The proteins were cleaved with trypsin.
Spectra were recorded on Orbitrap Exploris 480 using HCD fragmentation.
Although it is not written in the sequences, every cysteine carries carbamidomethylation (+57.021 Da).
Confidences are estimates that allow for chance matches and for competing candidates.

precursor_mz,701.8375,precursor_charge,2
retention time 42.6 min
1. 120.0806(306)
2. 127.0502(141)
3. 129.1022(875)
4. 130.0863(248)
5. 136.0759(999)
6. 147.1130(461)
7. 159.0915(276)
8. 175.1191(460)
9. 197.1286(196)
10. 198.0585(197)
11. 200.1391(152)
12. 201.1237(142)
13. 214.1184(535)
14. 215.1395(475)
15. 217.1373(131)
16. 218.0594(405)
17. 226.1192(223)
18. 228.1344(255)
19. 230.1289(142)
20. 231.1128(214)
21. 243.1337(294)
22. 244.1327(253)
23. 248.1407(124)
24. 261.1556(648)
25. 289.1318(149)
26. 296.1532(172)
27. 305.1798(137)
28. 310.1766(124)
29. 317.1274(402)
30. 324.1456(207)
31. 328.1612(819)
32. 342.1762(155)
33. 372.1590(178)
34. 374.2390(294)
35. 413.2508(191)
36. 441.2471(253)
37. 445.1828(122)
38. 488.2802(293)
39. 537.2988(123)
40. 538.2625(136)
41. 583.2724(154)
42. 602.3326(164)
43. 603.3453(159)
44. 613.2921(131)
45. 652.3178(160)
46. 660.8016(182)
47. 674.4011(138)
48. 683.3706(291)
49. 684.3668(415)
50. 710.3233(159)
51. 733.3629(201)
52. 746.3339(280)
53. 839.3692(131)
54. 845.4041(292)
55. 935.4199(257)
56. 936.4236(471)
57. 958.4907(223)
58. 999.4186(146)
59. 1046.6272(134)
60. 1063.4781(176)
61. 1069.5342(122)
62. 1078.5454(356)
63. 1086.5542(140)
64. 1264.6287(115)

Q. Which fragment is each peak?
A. 147.1130 y1 +K, 305.1798 y3 +SA, 583.2724 y5 +YD, 746.3339 y6 +Y, 845.4041 y7 +V, 958.4907 y8 +L, 1086.5542 y9 +Q, 218.0594 b2 +CG, 317.1274 b3 +V, 445.1828 b4 +Q, 129.1022 y1-H2O, 130.0863 y1-NH3, 200.1391 y2-H2O, 201.1237 y2-NH3, 289.1318 a3, 136.0759 immonium Y

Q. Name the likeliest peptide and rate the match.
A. CGVQLVYYDSAK, 0.99

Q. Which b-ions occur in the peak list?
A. b2, b3 and b4.

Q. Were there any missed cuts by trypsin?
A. No site was missed.